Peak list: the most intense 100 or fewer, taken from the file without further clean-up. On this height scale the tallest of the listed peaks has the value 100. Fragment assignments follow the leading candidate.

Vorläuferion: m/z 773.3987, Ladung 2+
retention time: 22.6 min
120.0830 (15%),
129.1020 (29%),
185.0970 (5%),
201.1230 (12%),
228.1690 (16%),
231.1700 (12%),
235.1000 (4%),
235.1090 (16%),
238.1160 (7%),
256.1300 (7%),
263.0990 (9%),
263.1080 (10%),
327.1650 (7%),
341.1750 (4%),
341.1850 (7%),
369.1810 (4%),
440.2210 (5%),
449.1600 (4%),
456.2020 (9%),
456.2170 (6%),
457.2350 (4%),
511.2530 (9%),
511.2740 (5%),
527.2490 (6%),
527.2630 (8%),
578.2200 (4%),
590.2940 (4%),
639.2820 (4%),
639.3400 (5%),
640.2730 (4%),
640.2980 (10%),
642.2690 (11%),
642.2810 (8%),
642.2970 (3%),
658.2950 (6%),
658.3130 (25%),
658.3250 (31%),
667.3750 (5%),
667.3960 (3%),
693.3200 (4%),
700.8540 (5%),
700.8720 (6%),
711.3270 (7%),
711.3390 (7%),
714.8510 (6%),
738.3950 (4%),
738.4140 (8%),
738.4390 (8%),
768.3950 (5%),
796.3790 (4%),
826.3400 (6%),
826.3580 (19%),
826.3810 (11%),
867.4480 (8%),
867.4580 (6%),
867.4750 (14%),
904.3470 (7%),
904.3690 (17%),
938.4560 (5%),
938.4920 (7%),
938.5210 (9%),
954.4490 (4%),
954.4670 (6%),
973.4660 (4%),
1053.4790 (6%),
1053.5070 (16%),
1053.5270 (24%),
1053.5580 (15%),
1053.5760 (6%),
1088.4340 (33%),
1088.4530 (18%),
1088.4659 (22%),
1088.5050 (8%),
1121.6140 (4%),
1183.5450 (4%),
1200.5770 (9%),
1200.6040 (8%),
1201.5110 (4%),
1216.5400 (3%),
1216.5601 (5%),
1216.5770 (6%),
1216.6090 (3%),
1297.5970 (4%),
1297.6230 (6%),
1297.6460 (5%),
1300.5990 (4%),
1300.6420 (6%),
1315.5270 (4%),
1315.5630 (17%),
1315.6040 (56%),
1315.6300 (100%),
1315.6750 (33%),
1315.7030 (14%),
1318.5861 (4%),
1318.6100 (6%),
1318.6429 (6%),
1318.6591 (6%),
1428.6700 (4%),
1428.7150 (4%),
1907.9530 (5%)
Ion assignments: 231.1700 is y2, 1318.6100 is y13, 228.1690 is b2, 667.3750 is b7, 738.4140 is b8, 867.4580 is b9, 938.4920 is b10, 1053.5270 is b11, 527.2630 is b11²⁺, 1200.5770 is b12, 1315.6040 is b13, 658.3130 is b13²⁺, 1428.7150 is b14, 714.8510 is b14²⁺, 1300.5990 is y13-H2O, 1183.5450 is b12-NH3, 1297.5970 is b13-H2O, 238.1160 is int PSA-H2O, 256.1300 is int PSA, 327.1650 is int PSAA, 369.1810 is int PSPS, 449.1600 is int ADFD, 456.2020 is int PSAAE, 511.2530 is int PSPSAA, 527.2490 is int PSAAEA, 120.0830 is imm. F
Rank 1: VKPSPSAAEADFDIV [99%]
Mods: none; Share of listed intensity explained: 27%; Cleavages seen: 9 of 14; From protein: Tax1-binding protein 1 (TAX1BP1, Q86VP1); Residues: 505-519; Organism: Homo sapiens; Precursor neutral mass: 1544.783 Da; Order not fixed by the main ion series: V1-K2, P3-A7

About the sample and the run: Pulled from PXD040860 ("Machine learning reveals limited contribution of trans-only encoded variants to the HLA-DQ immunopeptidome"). The sample analysed here came from Homo sapiens. Conditions of this sample: run type: fraction series; strain: IHW09023; material: HLA-homozygous B lymphoblastoid cells; medium: RPMI with 15% fetal bovine serum and sodium pyruvate; extract: HLA-DQ-bound peptides (SPVL3 antibody affinity eluate); fraction: RP-HPLC fraction 22. These peptides were analyzed without prior protease digestion. Instrument for these spectra: TripleTOF 5600.